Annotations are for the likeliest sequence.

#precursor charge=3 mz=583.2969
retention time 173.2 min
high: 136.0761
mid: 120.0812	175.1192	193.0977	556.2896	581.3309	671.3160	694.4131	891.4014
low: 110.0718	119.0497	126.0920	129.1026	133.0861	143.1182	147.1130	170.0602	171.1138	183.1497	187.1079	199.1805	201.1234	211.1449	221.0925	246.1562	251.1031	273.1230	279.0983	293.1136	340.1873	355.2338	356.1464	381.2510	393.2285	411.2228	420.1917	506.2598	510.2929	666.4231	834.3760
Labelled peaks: 120.0812 is immonium F | 136.0761 is immonium Y | 143.1182 is a1 | 171.1138 is b1 | 175.1192 is y1 | 183.1497 is int PL-CO | 193.0977 is int YG-CO | 211.1449 is int PL | 221.0925 is int YG | 246.1562 is y2 | 251.1031 is int YD-CO | 279.0983 is int YD | 340.1873 is int PLE | 381.2510 is b3 | 393.2285 is y3 | 411.2228 is int PLEA | 510.2929 is b4 | 556.2896 is y4 | 581.3309 is b5 | 666.4231 is a6 | 671.3160 is y5 | 694.4131 is b6 | 834.3760 is y6 | 891.4014 is y7
Leading candidate: [Acetyl]-KPLEALYGYDYFAR [0.99]
Modified residues: acetylation on the N-terminus; Mass error: +4.1 ppm; Explained intensity: 81%; Cleavages seen: 12 of 13; Protein match: Serine hydrolase BPHL (BPHL, Q86WA6); Residues: 191-204; Observed mass: 1746.869 Da

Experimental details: Sample species: Homo sapiens. Sample conditions: method: Q Exactive, LC-MS/MS. The proteins were cleaved with trypsin. Fragmentation by HCD.